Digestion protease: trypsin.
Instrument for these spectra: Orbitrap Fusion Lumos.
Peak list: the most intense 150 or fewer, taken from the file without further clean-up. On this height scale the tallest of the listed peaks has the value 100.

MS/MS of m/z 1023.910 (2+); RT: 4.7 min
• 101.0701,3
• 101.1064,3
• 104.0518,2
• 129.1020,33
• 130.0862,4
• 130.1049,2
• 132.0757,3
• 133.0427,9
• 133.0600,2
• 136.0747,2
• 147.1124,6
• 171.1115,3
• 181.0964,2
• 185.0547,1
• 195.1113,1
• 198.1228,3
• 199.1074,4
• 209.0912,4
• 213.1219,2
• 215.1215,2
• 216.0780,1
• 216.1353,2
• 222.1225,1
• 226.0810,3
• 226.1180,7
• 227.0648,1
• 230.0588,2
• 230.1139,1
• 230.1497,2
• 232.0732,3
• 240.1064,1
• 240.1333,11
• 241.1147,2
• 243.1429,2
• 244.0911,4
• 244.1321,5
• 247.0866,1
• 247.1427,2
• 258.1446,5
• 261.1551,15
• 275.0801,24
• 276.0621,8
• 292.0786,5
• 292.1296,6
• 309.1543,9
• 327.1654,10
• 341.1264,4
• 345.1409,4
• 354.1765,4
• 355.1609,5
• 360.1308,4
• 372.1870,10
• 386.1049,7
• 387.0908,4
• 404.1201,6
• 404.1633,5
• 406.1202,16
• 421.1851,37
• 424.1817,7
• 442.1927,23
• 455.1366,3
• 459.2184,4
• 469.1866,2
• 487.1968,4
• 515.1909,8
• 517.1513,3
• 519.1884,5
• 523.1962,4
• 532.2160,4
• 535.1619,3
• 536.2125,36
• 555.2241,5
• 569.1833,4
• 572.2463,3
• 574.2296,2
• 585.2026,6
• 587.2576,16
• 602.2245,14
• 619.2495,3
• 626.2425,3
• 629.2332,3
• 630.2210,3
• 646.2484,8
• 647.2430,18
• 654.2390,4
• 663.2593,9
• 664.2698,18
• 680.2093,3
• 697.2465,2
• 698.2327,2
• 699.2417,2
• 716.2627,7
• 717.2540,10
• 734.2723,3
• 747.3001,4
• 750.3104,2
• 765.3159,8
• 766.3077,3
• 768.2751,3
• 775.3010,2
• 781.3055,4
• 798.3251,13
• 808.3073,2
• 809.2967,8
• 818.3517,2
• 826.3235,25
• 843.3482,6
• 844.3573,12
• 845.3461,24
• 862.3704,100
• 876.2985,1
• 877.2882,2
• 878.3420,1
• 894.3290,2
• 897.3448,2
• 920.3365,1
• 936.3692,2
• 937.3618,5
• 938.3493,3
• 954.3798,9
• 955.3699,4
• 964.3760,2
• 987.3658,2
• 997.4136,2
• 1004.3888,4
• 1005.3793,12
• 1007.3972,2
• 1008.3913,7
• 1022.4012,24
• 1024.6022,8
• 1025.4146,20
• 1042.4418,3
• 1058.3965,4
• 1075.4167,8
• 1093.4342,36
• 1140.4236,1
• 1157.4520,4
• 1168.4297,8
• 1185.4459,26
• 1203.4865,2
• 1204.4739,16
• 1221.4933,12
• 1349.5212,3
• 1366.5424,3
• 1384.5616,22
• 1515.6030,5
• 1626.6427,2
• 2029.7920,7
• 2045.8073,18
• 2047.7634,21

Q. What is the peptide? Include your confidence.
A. KENC(cam)MYQAC(cam)PTQDC(cam)NK
ID confidence: secure
Runners-up: -

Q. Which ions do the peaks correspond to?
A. 101.0701 is imm(Q); 101.1064 is a1; 104.0518 is imm(M); 129.1020 is y1-H2O; 130.0862 is y1-NH3; 130.1049 is y1-H2O M+1; 133.0427 is imm(C(cam)); 136.0747 is imm(Y); 147.1124 is y1; 171.1115 is int(PT-CO); 181.0964 is int(PT-H2O); 199.1074 is int(PT); 226.0810 is int(EN-H2O); 230.1139 is int(TQ); 230.1497 is a2; 232.0732 is int(AC(cam)); 240.1333 is b2-H2O; 241.1147 is b2-NH3; 243.1429 is y2-H2O; 244.0911 is int(EN); 247.0866 is int(NC(cam)-CO); 258.1446 is b2; 261.1551 is y2; 275.0801 is int(NC(cam)); 276.0621 is int(DC(cam)); 292.0786 is int(C(cam)M); 292.1296 is int(YQ); 309.1543 is int(PTQ-H2O); 327.1654 is int(PTQ); 345.1409 is int(TQD); 354.1765 is b3-H2O; 355.1609 is b3-NH3; 360.1308 is int(QAC(cam)); 372.1870 is b3; 404.1201 is int(ENC(cam)); 404.1633 is y3-NH3; 406.1202 is int(NC(cam)M); 421.1851 is y3; 442.1927 is int(PTQD); 487.1968 is int(C(cam)PTQ); 515.1909 is b4-NH3; 519.1884 is y4-NH3; 523.1962 is int(YQAC(cam)); 532.2160 is b4; 535.1619 is int(ENC(cam)M); 536.2125 is y4; 569.1833 is int(NC(cam)MY); 602.2245 is int(PTQDC(cam)); 647.2430 is y5-NH3; 663.2593 is b5; 664.2698 is y5; 716.2627 is int(PTQDC(cam)N); 747.3001 is y6-H2O; 765.3159 is y6; 798.3251 is a6; 808.3073 is b6-H2O; 809.2967 is b6-NH3; 826.3235 is b6; 844.3573 is y7-H2O; 845.3461 is y7-NH3; 862.3704 is y7; 936.3692 is b7-H2O; 954.3798 is b7; 1004.3888 is y8-H2O; 1005.3793 is y8-NH3; 1007.3972 is b8-H2O; 1008.3913 is b8-NH3; 1093.4342 is y9; 1157.4520 is a9; 1168.4297 is b9-NH3; 1185.4459 is b9; 1203.4865 is y10-H2O; 1204.4739 is y10-NH3; 1221.4933 is y10; 1384.5616 is y11; 1515.6030 is y12; 1626.6427 is b13

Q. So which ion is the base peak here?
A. What appears at m/z 862.3704 is y7, namely the last 7 residues (PTQDCNK), charge 1+.

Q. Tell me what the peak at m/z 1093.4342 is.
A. What appears at m/z 1093.4342 is y9, namely the last 9 residues (ACPTQDCNK), charge 1+.

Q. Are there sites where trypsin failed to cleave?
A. 1 left uncut: after K1.